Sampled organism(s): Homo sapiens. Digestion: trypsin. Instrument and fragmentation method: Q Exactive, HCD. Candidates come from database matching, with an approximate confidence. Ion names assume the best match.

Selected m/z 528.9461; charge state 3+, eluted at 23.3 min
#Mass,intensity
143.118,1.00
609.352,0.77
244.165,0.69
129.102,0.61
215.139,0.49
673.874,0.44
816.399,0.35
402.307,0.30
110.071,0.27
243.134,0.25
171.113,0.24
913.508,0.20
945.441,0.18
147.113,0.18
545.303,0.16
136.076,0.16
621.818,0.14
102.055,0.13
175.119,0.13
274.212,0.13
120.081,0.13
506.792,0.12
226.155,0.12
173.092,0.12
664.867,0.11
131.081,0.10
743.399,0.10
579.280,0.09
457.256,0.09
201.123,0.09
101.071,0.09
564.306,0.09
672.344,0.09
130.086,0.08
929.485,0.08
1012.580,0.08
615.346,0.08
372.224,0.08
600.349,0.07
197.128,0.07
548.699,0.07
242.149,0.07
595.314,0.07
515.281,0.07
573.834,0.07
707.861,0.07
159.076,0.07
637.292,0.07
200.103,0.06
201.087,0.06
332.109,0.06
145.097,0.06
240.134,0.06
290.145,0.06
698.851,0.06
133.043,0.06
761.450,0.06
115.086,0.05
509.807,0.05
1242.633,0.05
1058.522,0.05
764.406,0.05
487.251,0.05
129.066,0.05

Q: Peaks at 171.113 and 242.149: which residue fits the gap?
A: The two peaks differ by 71.036; this matches alanine (A), residue mass 71.037.

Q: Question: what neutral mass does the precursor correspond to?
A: That works out to 1583.816 Da: (m/z − 1.00728) × 3.

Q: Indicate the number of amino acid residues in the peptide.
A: Number of residues: 16.

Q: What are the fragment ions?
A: 147.113 (y1 +K) | 244.165 (y2 +P) | 372.224 (y4 +GA) | 487.251 (y5 +D) | 615.346 (y6 +K) | 743.399 (y7 +Q) | 913.508 (y9 +GI) | 457.256 (y9++) | 1012.580 (y10 +V) | 506.792 (y10++) | 564.306 (y11++ +D) | 1242.633 (y12 +N[+0.9840]) | 621.818 (y12++) | 672.344 (y13++ +T) | 707.861 (y14++ +A) | 764.406 (y15++ +I) | 171.113 (b2 +GI) | 242.149 (b3 +A) | 129.102 (y1-H2O) | 130.086 (y1-NH3) | 226.155 (y2-H2O) | 698.851 (y14-H2O++) | 143.118 (a2) | 332.109 (int TN[+0.9840]D) | 101.071 (immonium Q)

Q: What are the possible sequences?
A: {"GIATN[+0.9840]DVGIQKDGAPK": "99%"}

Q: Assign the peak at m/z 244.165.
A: m/z 244.165 is due to y2, that is, the last 2 residues (PK), charge 1+.

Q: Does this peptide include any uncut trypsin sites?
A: The number of missed sites is 1: after K11.

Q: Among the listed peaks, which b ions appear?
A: b2 and b3.